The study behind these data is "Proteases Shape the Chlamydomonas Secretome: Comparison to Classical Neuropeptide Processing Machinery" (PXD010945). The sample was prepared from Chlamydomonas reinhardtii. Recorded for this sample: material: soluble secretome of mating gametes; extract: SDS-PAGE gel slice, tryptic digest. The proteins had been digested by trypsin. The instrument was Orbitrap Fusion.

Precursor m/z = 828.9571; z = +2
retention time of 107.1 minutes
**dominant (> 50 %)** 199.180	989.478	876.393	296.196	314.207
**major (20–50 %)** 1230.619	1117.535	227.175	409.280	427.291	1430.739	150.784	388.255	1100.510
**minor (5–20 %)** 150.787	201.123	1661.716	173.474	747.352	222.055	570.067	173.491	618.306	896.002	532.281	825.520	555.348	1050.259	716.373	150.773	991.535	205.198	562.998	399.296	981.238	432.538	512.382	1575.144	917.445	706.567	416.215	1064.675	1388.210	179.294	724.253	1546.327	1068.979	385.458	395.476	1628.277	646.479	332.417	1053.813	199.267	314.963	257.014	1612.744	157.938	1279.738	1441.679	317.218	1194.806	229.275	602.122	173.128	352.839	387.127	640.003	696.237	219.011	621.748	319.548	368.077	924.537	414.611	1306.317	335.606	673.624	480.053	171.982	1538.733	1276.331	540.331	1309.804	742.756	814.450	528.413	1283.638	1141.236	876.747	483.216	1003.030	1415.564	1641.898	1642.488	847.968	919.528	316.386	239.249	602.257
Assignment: LISLLQLEEDDAAVK (0.99)
Calculated monoisotopic mass: 1655.8982 Da
Matched intensity: 38%
Bond coverage: 10 of 14
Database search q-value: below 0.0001
Species: Chlamydomonas reinhardtii
Ions assigned: {"199.180": "a2", "227.175": "b2", "296.196": "b3-H2O", "314.207": "b3", "317.218": "y3", "388.255": "y4", "399.296": "a4", "409.280": "b4-H2O", "427.291": "b4", "618.306": "y6", "747.352": "y7", "876.393": "y8", "989.478": "y9", "1100.510": "y10-NH3", "1117.535": "y10", "1230.619": "y11", "1430.739": "y13"}